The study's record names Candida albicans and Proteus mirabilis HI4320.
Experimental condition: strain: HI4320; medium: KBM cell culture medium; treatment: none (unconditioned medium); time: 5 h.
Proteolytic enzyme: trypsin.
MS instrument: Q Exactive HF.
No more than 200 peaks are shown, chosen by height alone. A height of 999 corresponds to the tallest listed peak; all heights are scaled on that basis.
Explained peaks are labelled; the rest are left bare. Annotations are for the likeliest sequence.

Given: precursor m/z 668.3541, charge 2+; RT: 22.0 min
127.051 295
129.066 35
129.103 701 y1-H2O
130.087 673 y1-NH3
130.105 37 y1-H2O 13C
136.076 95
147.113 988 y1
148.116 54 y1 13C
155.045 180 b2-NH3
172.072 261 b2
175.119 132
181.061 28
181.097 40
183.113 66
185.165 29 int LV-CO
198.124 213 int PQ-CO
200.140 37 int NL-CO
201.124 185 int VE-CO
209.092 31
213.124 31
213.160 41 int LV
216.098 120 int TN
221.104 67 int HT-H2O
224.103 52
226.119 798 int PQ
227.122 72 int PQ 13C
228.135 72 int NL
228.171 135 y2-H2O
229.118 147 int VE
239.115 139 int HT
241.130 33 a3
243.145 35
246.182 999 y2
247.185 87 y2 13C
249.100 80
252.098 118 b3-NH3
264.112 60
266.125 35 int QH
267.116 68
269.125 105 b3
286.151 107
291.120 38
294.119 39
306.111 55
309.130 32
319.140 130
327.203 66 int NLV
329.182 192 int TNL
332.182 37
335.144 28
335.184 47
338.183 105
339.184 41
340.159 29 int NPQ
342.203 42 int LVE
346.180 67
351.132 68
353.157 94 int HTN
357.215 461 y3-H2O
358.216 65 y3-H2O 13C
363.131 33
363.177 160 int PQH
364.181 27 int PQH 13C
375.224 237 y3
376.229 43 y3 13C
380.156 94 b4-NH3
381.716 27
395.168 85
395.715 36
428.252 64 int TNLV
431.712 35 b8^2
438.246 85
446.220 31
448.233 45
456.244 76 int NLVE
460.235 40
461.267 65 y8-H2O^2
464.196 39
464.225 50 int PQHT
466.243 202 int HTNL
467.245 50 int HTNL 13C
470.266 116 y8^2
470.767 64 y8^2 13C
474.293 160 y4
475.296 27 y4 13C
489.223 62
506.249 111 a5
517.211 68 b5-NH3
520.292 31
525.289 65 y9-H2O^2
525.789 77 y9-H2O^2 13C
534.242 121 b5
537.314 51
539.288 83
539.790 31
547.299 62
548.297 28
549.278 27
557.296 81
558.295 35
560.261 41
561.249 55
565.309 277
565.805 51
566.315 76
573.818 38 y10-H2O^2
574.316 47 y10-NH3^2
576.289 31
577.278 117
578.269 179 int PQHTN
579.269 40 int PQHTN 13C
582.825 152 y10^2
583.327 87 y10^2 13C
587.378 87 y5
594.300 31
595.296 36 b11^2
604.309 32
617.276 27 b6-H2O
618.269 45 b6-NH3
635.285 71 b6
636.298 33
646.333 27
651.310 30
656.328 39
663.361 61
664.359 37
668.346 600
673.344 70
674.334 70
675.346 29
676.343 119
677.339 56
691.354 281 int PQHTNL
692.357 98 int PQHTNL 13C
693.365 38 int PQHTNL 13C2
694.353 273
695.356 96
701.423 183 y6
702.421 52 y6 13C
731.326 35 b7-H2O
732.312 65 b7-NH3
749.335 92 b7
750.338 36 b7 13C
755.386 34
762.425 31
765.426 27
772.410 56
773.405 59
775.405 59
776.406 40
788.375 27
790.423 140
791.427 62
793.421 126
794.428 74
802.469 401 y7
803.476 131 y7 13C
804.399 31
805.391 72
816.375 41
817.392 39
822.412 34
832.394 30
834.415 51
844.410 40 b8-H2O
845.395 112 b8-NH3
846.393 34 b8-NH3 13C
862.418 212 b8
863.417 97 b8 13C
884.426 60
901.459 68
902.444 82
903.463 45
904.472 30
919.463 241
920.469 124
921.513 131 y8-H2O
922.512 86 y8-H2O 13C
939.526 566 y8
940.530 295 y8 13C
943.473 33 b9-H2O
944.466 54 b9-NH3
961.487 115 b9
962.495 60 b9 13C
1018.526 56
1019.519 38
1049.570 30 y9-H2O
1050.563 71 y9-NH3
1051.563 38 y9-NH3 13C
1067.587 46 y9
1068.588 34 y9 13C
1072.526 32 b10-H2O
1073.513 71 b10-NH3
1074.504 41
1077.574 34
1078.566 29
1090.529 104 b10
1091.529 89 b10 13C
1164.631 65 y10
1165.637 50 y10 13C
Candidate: GNPQHTNLVEVK
Assignment confidence: near certain
PTMs: none
Theoretical neutral mass: 1334.6943 Da
Mass error: -0.5 ppm
Explained intensity: 67%
Backbone bonds with an ion: 10 of 11
Protein: Dimethyl sulfoxide reductase chain A (dmsA, B4EZ02)
Order not shown by the fragments: G1-N2